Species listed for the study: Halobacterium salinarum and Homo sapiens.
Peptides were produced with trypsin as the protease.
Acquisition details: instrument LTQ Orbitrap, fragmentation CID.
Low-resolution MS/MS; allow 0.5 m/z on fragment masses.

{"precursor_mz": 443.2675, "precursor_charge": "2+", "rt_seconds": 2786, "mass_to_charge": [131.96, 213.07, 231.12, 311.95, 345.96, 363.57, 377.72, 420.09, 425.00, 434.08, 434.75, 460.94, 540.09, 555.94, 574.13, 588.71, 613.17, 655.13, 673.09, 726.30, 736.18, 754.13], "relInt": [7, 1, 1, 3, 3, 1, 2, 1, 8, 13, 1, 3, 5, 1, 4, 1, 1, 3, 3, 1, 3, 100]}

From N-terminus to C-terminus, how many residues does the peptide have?
Length: 8 residues.

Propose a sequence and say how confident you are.
VLVLDDVL, probability 0.99

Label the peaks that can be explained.
131.96 y1
345.96 y3
460.94 y4
574.13 y5
673.09 y6
311.95 b3
425.00 b4
540.09 b5
754.13 b7
736.18 b7-H2O
434.08 parent-H2O++

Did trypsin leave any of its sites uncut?
The peptide contains none.

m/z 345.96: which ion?
The ion observed at m/z 345.96 is y3. It represents the last 3 residues (DVL), charge 1+.

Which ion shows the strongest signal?
That's b7 at m/z 754.13, in other words the first 7 residues (VLVLDDV), charge 1+.